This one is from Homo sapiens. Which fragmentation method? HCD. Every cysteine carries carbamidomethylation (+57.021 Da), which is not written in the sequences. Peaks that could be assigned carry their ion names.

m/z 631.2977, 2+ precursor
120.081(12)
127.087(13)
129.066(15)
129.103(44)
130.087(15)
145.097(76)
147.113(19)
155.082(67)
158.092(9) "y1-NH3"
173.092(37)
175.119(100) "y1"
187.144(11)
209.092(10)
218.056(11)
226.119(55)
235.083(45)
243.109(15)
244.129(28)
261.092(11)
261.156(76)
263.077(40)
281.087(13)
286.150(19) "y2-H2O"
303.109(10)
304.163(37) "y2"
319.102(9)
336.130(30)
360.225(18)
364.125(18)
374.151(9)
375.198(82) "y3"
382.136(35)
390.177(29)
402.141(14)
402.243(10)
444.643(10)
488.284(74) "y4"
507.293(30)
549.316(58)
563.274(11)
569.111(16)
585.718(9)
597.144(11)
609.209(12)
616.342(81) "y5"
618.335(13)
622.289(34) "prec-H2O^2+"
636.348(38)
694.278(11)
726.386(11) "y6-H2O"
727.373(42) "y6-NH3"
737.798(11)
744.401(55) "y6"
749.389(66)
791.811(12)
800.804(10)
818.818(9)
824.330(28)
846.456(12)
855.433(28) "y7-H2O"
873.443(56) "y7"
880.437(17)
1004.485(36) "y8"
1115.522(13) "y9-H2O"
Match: QEMEQQLAER
Estimated confidence: confident, 99%
Chemical formula: C50H84N16O20S
Calculated monoisotopic mass: 1260.5769 Da
Error: +3.2 ppm
Protein match: COP9 signalosome complex subunit 7b (COPS7B, Q9H9Q2)
Organism: Homo sapiens
Order not shown by the fragments: Q1-E2